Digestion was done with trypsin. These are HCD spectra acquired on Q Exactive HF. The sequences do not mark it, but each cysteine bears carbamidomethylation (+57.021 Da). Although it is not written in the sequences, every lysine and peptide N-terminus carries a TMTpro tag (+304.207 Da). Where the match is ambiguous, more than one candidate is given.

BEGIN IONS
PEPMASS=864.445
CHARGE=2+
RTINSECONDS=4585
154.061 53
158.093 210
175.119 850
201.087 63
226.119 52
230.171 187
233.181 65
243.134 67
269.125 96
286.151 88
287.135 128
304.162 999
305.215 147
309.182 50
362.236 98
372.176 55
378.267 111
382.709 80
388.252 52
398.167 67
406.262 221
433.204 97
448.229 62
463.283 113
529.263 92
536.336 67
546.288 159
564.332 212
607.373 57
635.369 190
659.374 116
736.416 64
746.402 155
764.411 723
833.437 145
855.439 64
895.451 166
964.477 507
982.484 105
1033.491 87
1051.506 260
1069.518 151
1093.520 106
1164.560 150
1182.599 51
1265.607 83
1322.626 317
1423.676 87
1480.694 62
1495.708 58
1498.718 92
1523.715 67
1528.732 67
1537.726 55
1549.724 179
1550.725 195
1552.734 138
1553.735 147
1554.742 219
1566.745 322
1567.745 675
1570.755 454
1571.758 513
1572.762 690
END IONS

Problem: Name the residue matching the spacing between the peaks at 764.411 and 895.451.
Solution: Delta = 131.040; match: methionine (M) (residue mass 131.040).

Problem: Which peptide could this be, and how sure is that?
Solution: TGTAEMSSILEER [confident]

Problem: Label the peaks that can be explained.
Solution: y1-NH3 158.093, y1 175.119, int(AE) 201.087, int(LE) 243.134, y2-H2O 286.151, y2-NH3 287.135, y2 304.162, cleaved tag 305.215, int(LEE) 372.176, a1 378.267, b1 406.262, y3 433.204, b2 463.283, y4-NH3 529.263, a3 536.336, y4 546.288, b3 564.332, a4 607.373, b4 635.369, y5 659.374, a5 736.416, y6 746.402, b5 764.411, y7 833.437, precursor-H2O²⁺ 855.439, b6 895.451, y8 964.477, b7 982.484, b8-H2O 1051.506, b8 1069.518, y9 1093.520, y10 1164.560, b9 1182.599, y11 1265.607, y12 1322.626

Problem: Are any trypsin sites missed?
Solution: It has none.

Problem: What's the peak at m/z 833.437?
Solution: m/z 833.437 is y7: the last 7 residues (SSILEER), charge 1+.

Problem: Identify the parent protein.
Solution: ATP synthase F(1) complex subunit alpha, mitochondrial (Atp5f1a, Q03265), residues 46 to 58.